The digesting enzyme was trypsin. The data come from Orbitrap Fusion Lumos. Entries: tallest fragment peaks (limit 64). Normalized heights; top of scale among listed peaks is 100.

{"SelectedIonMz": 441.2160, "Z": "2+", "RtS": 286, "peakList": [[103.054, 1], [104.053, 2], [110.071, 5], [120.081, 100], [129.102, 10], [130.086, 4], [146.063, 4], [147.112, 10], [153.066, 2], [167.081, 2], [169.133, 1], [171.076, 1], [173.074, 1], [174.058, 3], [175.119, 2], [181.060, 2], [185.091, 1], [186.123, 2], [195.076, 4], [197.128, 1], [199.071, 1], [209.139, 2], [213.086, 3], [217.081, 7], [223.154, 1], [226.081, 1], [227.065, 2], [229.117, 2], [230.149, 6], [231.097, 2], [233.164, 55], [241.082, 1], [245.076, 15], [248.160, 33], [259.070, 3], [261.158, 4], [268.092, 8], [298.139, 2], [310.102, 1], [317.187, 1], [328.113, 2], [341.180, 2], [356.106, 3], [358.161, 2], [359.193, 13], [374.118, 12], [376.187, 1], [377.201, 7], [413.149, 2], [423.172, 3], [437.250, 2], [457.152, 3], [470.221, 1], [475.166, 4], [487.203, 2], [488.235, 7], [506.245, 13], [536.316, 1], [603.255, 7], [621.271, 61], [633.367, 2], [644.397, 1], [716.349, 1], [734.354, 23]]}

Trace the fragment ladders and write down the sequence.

Precursor record: m/z 441.2160 | charge 2+ | neutral mass 880.417 Da.

Starting from water plus a proton (19.018), the y series reads from the C-terminus:
y1 147.112: +128.094 = K
y2 248.160: +101.048 = T
y3 377.201: +129.041 = E
y4 506.245: +129.044 = E
y5 621.271: +115.026 = D
y6 734.354: +113.083 = L/I
Remaining mass between the last y ion and MH+: 147.07 = F

b ions read from the N-terminal end; the starting point is a proton (1.007):
b2 261.158: +260.151 = perhaps F + L/I (order unknown)
b3 376.187: +115.029 = D

Record: peptide FIDEETK, matched; mass 880.418 Da, calculated. Telling L from I takes more than these masses.

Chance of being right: 0.99
Interpreted peaks: {"120.081": "immonium F", "129.102": "y1-18", "130.086": "y1-17", "147.112": "y1", "213.086": "internal ET-18", "217.081": "internal DE-28", "227.065": "internal DE-18", "229.117": "internal ID", "230.149": "y2-18", "231.097": "internal ET", "233.164": "a2", "245.076": "internal DE", "248.160": "y2", "261.158": "b2", "356.106": "internal DEE-18", "358.161": "internal IDE", "359.193": "y3-18", "374.118": "internal DEE", "376.187": "b3", "377.201": "y3", "475.166": "internal DEET", "487.203": "internal IDEE", "488.235": "y4-18", "506.245": "y4", "603.255": "y5-18", "621.271": "y5", "716.349": "y6-18", "734.354": "y6"}